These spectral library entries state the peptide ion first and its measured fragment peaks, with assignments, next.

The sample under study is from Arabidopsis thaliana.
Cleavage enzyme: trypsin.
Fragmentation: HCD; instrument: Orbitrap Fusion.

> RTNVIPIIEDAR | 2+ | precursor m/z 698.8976
127.956/3.09,
127.966/2.10,
129.103/2.20,
136.076/2.14,
157.108/3.84 <y1-H2O>,
158.093/2.53 <y1-NH3>,
175.119/12.87 <y1>,
181.628/7.91,
202.577/2.09,
211.143/2.29 <internal IP>,
218.736/2.03,
229.130/2.40 <y2-NH3>,
246.156/100.00 <y2>,
341.205/3.30 <b6(2+)>,
344.154/2.71 <y3-NH3>,
361.182/7.97 <y3>,
409.523/2.25,
426.249/2.12,
443.277/2.32,
454.241/5.01 <b4-NH3>,
471.275/3.21,
567.332/3.22,
584.352/12.42 <b5>,
676.882/3.51,
689.894/14.08 <precursor-H2O(2+)>,
690.384/38.88 <precursor-NH3(2+)>,
794.488/9.91 <b7>,
813.446/14.15 <y7>,
907.575/4.39 <b8>,
926.533/3.27 <y8>,
943.026/2.28,
1025.585/3.08,
1036.609/9.56 <b9>,
1079.652/5.13,
1134.612/6.93 <b10-NH3>,
1151.638/76.76 <b10>,
1196.095/2.53,
1222.677/4.24 <b11>,
1240.686/6.24 <y11>,
1388.575/2.27
ID confidence: 0.99

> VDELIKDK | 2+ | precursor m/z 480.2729
84.080/29.44 <imm K-NH3>,
86.096/40.21 <imm L/I>,
102.055/12.34 <imm E>,
129.102/61.13 <y1-H2O>,
130.086/13.60 <y1-NH3>,
147.112/17.69 <y1>,
169.097/23.97,
175.120/8.29,
181.629/35.91,
185.165/25.34,
187.107/58.50 <a2>,
213.160/7.29,
215.102/61.23 <b2>,
217.081/8.83 <internal DE-CO>,
219.136/6.52,
228.936/6.68,
242.186/10.59 <internal IK>,
243.136/9.65 <internal EL>,
244.130/9.05 <y2-H2O>,
245.077/34.55 <internal DE>,
262.140/40.99 <y2>,
281.682/6.93,
342.061/7.39,
344.146/22.00 <b3>,
357.215/11.39 <internal IKD>,
358.160/25.32 <internal DEL>,
364.722/18.86,
372.224/9.63 <y3-H2O>,
390.235/44.97 <y3>,
431.242/24.30,
503.318/33.25 <y4>,
616.402/24.62 <y5>,
617.406/35.45,
728.434/13.50,
745.456/17.91,
746.448/55.37,
748.367/16.85,
860.467/17.92 <y7>,
861.476/100.00,
880.846/7.79
ID confidence: 0.99

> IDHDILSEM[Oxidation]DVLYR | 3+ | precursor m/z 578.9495
101.758/5.08,
101.918/6.06,
102.896/5.25,
103.980/6.42,
110.394/6.71,
125.015/6.81,
175.120/13.02 <y1>,
181.620/31.03,
181.639/31.91,
196.139/9.41,
238.155/10.50,
338.183/29.96 <y2>,
347.156/40.28,
368.175/10.38,
398.168/30.49,
416.178/100.00,
451.268/54.05 <y3>,
481.204/25.37 <b4>,
546.894/13.65,
550.336/17.03 <y4>,
551.248/28.22,
594.290/30.47 <b5>,
665.362/50.39 <y5>,
707.370/19.85 <b6>,
721.836/19.45,
748.395/14.72,
794.401/12.23 <b7>,
1290.444/12.70
ID confidence: 0.99

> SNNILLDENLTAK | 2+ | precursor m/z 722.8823
136.075/10.99,
147.112/12.96 <y1>,
175.118/15.28,
181.617/11.51,
181.636/20.71,
200.139/16.71 <y2-H2O>,
202.081/90.13 <b2>,
223.046/12.45,
235.107/14.83,
254.124/21.31,
263.101/12.41,
271.150/23.00,
272.172/24.76,
288.129/10.50 <a3>,
293.114/11.36,
299.099/15.01 <b3-NH3>,
316.124/55.95 <b3>,
319.195/15.60 <y3>,
367.160/17.36,
384.190/14.82,
401.214/22.08 <a4>,
412.181/10.96 <b4-NH3>,
429.208/23.57 <b4>,
497.271/10.40,
546.325/13.00 <y5>,
587.349/28.04,
630.299/32.69,
675.365/21.00 <y6>,
714.364/19.29 <precursor-NH3(2+)>,
790.385/51.92 <y7>,
798.455/11.37,
815.461/28.61,
858.407/23.63,
903.476/83.93 <y8>,
919.479/11.77,
1016.558/100.00 <y9>,
1129.628/22.21,
1164.573/10.16,
1174.608/48.00,
1235.610/14.83
ID confidence: 0.99